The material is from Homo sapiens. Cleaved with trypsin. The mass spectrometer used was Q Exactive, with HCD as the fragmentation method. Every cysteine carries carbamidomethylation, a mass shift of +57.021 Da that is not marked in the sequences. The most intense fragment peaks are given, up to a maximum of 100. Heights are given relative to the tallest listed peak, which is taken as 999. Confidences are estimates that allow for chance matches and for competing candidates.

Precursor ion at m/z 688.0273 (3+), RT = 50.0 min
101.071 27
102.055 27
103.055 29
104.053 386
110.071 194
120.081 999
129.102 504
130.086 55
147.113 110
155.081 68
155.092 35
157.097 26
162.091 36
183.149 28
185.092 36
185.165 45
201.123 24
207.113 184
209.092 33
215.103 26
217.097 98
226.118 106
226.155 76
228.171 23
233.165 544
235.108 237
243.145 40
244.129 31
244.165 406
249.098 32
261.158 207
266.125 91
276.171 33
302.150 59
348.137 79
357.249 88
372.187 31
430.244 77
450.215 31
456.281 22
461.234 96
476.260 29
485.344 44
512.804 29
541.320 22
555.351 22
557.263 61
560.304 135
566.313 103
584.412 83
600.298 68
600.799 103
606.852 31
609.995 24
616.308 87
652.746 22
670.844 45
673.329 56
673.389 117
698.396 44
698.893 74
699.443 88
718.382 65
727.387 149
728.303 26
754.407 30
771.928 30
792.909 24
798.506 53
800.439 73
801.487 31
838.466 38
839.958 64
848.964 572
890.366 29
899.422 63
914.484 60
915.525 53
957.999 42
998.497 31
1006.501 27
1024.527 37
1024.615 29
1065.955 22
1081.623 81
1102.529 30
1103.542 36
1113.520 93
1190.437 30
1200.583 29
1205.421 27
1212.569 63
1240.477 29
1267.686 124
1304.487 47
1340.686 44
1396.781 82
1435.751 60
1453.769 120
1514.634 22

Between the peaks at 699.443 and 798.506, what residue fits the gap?
Taking the difference yields 99.063, in agreement with valine (V), residue mass 99.068.

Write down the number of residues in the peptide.
Peptide length = 19 residues.

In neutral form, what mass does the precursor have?
The calculation (m/z − 1.00728) × 3 returns 2061.060 Da.

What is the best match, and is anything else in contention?
FSMPGFKGEGPEVDVKLPK - 0.99

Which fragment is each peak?
147.113: y1, 244.165: y2, 357.249: y3, 485.344: y4, 584.412: y5, 699.443: y6, 798.506: y7, 512.804: y9^2, 1081.623: y10, 541.320: y10^2, 1267.686: y12, 698.396: y13^2, 771.928: y14^2, 800.439: y15^2, 848.964: y16^2, 566.313: y16^3, 914.484: y17^2, 609.995: y17^3, 957.999: y18^2, 235.108: b2, 129.102: y1-H2O, 130.086: y1-NH3, 226.155: y2-H2O, 839.958: y16-H2O^2, 217.097: b2-H2O, 348.137: b3-H2O, 207.113: a2, 155.081: internal-PG, 215.103: internal-VD, 228.171: internal-VK, 276.171: internal-FK, 302.150: internal-PGF, 372.187: internal-KGEG, 430.244: internal-PGFK, 456.281: internal-DVKL, 616.308: internal-PGFKGE, 102.055: immonium E, 104.053: immonium M, 120.081: immonium F, 698.893: y13^2 iso1